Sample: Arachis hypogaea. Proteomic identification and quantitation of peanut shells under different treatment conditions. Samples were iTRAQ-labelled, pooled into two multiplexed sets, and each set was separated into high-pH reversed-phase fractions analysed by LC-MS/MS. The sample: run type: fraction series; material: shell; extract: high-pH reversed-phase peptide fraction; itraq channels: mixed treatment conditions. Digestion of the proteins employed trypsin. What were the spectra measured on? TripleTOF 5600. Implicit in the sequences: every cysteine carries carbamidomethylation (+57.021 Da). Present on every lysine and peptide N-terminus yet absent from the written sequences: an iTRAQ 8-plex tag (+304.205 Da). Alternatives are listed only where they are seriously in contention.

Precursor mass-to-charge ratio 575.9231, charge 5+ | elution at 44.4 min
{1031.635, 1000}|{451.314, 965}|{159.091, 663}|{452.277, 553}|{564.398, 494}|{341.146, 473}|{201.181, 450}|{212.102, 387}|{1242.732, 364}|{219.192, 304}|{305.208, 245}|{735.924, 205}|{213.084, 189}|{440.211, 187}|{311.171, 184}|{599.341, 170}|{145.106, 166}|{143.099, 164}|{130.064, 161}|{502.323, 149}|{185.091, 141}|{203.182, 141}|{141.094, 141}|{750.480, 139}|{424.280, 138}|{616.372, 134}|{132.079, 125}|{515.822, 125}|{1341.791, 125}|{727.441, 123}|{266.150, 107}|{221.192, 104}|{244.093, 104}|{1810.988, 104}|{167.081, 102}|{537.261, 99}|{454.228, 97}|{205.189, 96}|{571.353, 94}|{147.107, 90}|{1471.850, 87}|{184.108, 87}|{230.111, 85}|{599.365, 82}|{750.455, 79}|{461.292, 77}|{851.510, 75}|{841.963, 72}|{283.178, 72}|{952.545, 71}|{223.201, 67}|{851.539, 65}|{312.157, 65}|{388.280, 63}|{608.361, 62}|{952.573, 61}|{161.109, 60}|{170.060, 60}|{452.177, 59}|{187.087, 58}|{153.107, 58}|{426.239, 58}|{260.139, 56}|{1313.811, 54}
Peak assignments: {"451.314": "y1", "564.398": "y2", "750.480": "y3", "851.539": "y4", "952.573": "y5", "452.277": "b1", "599.341": "b2", "1031.635": "b3", "1242.732": "b5", "1341.791": "b6", "735.924": "b7^2", "841.963": "b9^2", "1810.988": "b10", "424.280": "a1", "571.353": "a2", "1313.811": "a6", "184.108": "int. PN-CO", "185.091": "int. PD-CO", "212.102": "int. PN", "213.084": "int. PD", "244.093": "int. DQ", "311.171": "int. PNV", "341.146": "int. PDQ", "440.211": "int. PNVE", "454.228": "int. PDQL", "537.261": "int. PNVEP", "159.091": "W immonium", "305.208": "tag ion"}
Suggested sequence: FFKPNVEPDQLTTWLK (confidence 99%)
Mods: only the fixed ones
Molecular formula: C115[13C]21H211N30[15N]3O34
Theoretical neutral mass: 2874.6412 Da
Intensity explained: 65%
Bonds covered: 13 of 15
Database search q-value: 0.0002
Observed mass: 2874.579 Da